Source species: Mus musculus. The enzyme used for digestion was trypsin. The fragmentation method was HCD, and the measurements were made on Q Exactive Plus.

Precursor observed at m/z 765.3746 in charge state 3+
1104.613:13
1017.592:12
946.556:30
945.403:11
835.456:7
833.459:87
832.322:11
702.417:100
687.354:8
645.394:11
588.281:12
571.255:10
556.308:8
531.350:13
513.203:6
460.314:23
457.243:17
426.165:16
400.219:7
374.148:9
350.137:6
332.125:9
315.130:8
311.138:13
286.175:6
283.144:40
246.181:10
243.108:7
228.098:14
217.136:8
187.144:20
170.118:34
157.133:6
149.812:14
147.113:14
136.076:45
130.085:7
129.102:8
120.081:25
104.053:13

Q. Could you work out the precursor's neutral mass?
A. 2293.102 Da, found by subtracting 1.00728 from the m/z and multiplying the difference by 3.

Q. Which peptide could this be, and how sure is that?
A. YFDSFGDLSSASAIMGNAK[hydroxyisobutyryl]VK
P(correct): 0.90
Runners-up: n/a

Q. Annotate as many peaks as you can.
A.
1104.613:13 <y(10)>
1017.592:12 <y(9)>
946.556:30 <y(8)>
945.403:11 <b(8)>
835.456:7 <?>
833.459:87 <y(7)>
832.322:11 <b(7)>
702.417:100 <y(6)>
687.354:8 <?>
645.394:11 <y(5)>
588.281:12 <?>
571.255:10 <?>
556.308:8 <?>
531.350:13 <y(4)>
513.203:6 <b(4)>
460.314:23 <y(3)>
457.243:17 <int. GNAK[hydroxyisobutyryl]>
426.165:16 <b(3)>
400.219:7 <int. NAK[hydroxyisobutyryl]>
374.148:9 <int. MGNA>
350.137:6 <int. FDS>
332.125:9 <int. FDS-H2O>
315.130:8 <?>
311.138:13 <b(2)>
286.175:6 <int. AK[hydroxyisobutyryl]>
283.144:40 <a(2)>
246.181:10 <y(2)>
243.108:7 <int. GNA>
228.098:14 <?>
217.136:8 <?>
187.144:20 <?>
170.118:34 <?>
157.133:6 <?>
149.812:14 <?>
147.113:14 <y(1)>
136.076:45 <imm(Y)>
130.085:7 <y(1)-NH3>
129.102:8 <y(1)-H2O>
120.081:25 <imm(F)>
104.053:13 <imm(M)>